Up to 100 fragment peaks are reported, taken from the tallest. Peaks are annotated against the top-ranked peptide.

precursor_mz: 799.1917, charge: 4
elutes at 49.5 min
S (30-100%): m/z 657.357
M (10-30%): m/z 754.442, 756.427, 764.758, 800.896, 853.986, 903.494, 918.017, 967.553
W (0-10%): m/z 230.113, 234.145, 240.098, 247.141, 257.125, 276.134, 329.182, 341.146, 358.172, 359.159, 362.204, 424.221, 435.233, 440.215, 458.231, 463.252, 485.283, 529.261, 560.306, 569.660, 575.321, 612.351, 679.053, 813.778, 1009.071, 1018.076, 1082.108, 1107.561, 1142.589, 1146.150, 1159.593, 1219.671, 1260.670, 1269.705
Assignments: y2 +SK 234.145 | y3 +Q 362.204 | y4 +T 463.252 | y5 +P 560.306 | y6 +P 657.357 | y6 2+ 329.182 | y7 +V 756.427 | y8 +F 903.494 | y11 +TQQ 1260.670 | b14 2+ 754.442 | b16 2+ +AQ 853.986 | b16 3+ 569.660 | b17 2+ +Q 918.017 | b17 3+ 612.351 | b18 2+ +V 967.553 | b19 2+ +T 1018.076 | b19 3+ 679.053 | b20 2+ +Q 1082.108 | b22 2+ +QF 1219.671 | y10-NH3 1142.589 | b19-H2O 2+ 1009.071 | int(TQ) 230.113 | int(QQ) 257.125 | int(QF) 276.134 | int(TQQ) 358.172 | int(PPTQ) 424.221
Likeliest peptide: GTSTRKPRPVSQLVAQQVTQQFVPPTQSK, 0.90
Elemental formula: C139H233N43O43 | Monoisotopic mass: 3192.7367 Da | Mass error: +0.3 ppm | Matched intensity: 79% | Bonds covered: 13 of 28 | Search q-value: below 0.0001 | Order not shown by the fragments: G1-V14, A15-Q16, S28-K29

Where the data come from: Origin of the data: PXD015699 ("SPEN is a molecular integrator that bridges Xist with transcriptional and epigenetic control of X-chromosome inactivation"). The specimen is from Mus musculus. Experimental condition: material: nuclear extract; extract: GFP-trap immunoprecipitate. The protease here was trypsin. Data were collected with HCD fragmentation on Q Exactive HF-X.